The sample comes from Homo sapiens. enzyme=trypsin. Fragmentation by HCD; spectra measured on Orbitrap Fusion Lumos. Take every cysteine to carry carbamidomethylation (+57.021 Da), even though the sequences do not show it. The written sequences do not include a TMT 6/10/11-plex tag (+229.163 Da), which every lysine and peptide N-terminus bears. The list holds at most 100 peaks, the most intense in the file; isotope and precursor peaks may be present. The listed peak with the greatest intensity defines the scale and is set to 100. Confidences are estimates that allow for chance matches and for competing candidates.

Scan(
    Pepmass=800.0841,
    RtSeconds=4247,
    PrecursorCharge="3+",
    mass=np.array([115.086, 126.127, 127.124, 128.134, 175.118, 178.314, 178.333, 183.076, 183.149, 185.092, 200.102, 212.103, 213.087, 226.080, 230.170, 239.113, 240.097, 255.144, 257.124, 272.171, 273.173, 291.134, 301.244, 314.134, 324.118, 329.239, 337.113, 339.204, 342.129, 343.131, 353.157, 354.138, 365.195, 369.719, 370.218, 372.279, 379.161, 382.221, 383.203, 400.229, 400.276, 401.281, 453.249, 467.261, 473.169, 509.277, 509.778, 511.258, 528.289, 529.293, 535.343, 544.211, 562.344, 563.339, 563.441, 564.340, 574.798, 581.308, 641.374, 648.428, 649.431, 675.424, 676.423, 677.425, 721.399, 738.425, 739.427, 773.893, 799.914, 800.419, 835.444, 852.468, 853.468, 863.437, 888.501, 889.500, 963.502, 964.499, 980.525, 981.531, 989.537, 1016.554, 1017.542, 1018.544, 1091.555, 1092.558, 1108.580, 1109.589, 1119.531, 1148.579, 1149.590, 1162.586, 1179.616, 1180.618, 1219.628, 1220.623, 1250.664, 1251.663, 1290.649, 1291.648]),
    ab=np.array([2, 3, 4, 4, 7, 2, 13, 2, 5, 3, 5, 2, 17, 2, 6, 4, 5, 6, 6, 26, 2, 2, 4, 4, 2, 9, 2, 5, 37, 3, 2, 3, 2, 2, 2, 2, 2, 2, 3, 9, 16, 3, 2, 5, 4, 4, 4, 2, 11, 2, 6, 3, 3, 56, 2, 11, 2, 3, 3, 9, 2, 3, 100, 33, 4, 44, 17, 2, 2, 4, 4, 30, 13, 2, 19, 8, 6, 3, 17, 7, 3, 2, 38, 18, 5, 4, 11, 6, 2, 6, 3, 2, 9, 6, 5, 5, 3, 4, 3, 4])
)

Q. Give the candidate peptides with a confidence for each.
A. VAYIPDEMAAQQNPLQQPR
Confidence: 99%
Close rivals: none

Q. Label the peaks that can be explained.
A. 676.423 is b4, 563.339 is b3, 738.425 is y6, 1017.542 is b7, 342.129 is PDE internal, 677.425 is b4 13C, 852.468 is y7, 272.171 is y2, 888.501 is b6, 1018.544 is b7 13C, 980.525 is y8, 213.087 is PD internal, 739.427 is y6 13C, 400.276 is b2, 853.468 is y7 13C, 564.340 is b3 13C, 1108.580 is y9, 528.289 is y4, 400.229 is y3, 1179.616 is y10, 648.428 is a4, 329.239 is b1, 889.500 is b6 13C, 981.531 is y8 13C, 175.118 is y1, 535.343 is a3, 1148.579 is b8, 963.502 is y8-NH3, 257.124 is QQ internal, 1109.589 is y9 13C, 255.144 is y2-NH3, 1180.618 is y10 13C, 230.170 is cleaved tag, 339.204 is PLQ internal, 467.261 is PLQQ internal, 1220.623 is b9 13C, 200.102 is AQ internal, 1219.628 is b9, 1091.555 is y9-NH3, 473.169 is PDEM internal, 1291.648 is b10 13C, 835.444 is y7-NH3, 1092.558 is y9-NH3 13C, 127.124 is reporter, 721.399 is y6-NH3, 128.134 is reporter, 1251.663 is y11 13C, 301.244 is a1, 1149.590 is b8 13C, 1290.649 is b10, 343.131 is PDE internal 13C, 641.374 is y5, 964.499 is y8-NH3 13C, 1250.664 is y11, 401.281 is b2 13C, 185.092 is PD-CO internal, 126.127 is reporter, 383.203 is y3-NH3, 324.118 is PDE-H2O internal, 529.293 is y4 13C, 212.103 is NP internal, 369.719 is y6^2, 1162.586 is y10-NH3, 273.173 is y2 13C, 382.221 is y3-H2O, 370.218 is y6^2 13C, 511.258 is y4-NH3, 372.279 is a2, 649.431 is a4 13C

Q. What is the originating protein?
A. Insulin-like growth factor 2 mRNA-binding protein 3 (IGF2BP3, O00425), residues 151 to 169.

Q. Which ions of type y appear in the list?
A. y1, y2, y3, y4, y5, y6, y7, y8, y9, y10 and y11.

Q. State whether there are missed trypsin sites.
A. No site was missed.